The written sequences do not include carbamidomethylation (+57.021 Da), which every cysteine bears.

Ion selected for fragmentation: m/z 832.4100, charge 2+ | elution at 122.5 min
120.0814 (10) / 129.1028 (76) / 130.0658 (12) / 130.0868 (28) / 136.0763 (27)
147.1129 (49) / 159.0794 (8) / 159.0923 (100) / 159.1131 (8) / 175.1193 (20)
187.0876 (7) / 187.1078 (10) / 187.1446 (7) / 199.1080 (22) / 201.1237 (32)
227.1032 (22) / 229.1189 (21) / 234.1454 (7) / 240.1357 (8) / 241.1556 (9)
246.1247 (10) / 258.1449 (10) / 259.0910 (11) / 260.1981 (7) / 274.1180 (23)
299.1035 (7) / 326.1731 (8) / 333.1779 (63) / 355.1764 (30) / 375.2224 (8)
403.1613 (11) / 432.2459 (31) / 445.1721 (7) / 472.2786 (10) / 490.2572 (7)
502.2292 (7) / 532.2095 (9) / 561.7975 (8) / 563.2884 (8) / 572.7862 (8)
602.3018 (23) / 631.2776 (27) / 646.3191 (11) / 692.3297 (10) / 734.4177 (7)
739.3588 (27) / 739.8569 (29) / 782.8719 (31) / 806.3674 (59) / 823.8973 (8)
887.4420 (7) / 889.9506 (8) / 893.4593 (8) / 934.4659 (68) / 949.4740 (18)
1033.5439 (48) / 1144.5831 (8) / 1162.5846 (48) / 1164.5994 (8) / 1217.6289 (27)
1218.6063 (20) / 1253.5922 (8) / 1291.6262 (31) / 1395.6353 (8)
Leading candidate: VSWEEVKNEMVGEK (near certain, 99%)
PTMs: none
Molecular formula: C72H114N18O25S
Calculated monoisotopic mass: 1662.7923 Da
Precursor error: +7.9 ppm
Explained intensity: 73%
Cleavages seen: 12 of 13
Protein: Histidine--tRNA ligase, cytoplasmic (HARS1, P12081)
Protein positions: 244-257
Species: Homo sapiens
Order not fixed by the main ion series: G12-E13
Interpreted peaks: 147.1129 = y1 | 333.1779 = y3 | 432.2459 = y4 | 563.2884 = y5 | 692.3297 = y6 | 806.3674 = y7 | 934.4659 = y8 | 1033.5439 = y9 | 1162.5846 = y10 | 1291.6262 = y11 | 646.3191 = y11(2+) | 739.3588 = y12(2+) | 782.8719 = y13(2+) | 187.1078 = b2 | 502.2292 = b4 | 631.2776 = b5 | 129.1028 = y1-H2O | 130.0868 = y1-NH3 | 258.1449 = y2-H2O | 1144.5831 = y10-H2O | 572.7862 = y10-H2O(2+) | 355.1764 = b3-H2O | 159.1131 = a2 | 823.8973 = precursor-NH3(2+) | 201.1237 = internal EV-CO | 229.1189 = internal EV | 246.1247 = internal SW-CO | 259.0910 = internal EE | 274.1180 = internal SW | 403.1613 = internal SWE | 445.1721 = internal WEE | 532.2095 = internal SWEE | 159.0923 = imm W | 739.8569 = y12(2+) iso1

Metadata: Species sampled: Homo sapiens. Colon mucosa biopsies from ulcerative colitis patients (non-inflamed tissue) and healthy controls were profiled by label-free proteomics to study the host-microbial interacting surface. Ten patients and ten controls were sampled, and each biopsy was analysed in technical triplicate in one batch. Recorded for this sample: material: colon mucosa biopsy (sigmoid); clinical group: healthy control; method: nanoLC C18, Q Exactive Plus, positive DDA, label-free. Digestion was done with trypsin. Fragmentation by HCD.